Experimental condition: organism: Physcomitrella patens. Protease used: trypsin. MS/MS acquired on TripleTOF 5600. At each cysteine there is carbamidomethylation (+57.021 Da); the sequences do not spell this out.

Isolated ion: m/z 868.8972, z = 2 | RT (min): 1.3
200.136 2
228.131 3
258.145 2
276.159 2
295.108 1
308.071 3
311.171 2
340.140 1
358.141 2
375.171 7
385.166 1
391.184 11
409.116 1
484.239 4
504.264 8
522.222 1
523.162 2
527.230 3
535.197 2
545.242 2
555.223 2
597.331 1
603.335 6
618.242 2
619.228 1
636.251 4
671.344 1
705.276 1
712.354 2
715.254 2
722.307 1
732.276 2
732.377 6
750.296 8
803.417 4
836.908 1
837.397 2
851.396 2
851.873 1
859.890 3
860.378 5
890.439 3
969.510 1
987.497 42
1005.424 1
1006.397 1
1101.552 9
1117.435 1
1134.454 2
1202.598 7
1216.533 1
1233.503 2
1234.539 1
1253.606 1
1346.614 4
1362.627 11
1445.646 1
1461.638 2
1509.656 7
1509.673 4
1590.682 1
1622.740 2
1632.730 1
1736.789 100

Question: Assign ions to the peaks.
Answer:
| m/z | ion |
|---|---|
| 276.159 | y2+ |
| 391.184 | y3+ |
| 504.264 | y4+ |
| 603.335 | y5+ |
| 732.377 | y6+ |
| 803.417 | y7+ |
| 890.439 | y8+ |
| 987.497 | y9+ |
| 1101.552 | y10+ |
| 1202.598 | y11+ |
| 1362.627 | y12+ |
| 1509.656 | y13+ |
| 1622.740 | y14+ |
| 228.131 | b2+ |
| 375.171 | b3+ |
| 535.197 | b4+ |
| 636.251 | b5+ |
| 750.296 | b6+ |
| 1005.424 | b9+ |
| 1134.454 | b10+ |
| 1233.503 | b11+ |
| 1346.614 | b12+ |
| 1461.638 | b13+ |
| 1590.682 | b14+ |
| 258.145 | y2-H2O+ |
| 311.171 | b3-CH4SO+ |
| 358.141 | b3-NH3+ |
| 618.242 | b5-H2O+ |
| 619.228 | b5-NH3+ |
| 732.276 | b6-H2O+ |
| 1117.435 | b10-NH3+ |
| 200.136 | a2+ |
| 859.890 | p-H2O++ |
| 860.378 | p-NH3++ |
| 1736.789 | p+ |
| 484.239 | internal PSAEV |
| 523.162 | internal M(ox)CTN |

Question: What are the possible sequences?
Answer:
  NLM(ox)CTNPSAEVIDEK (99%)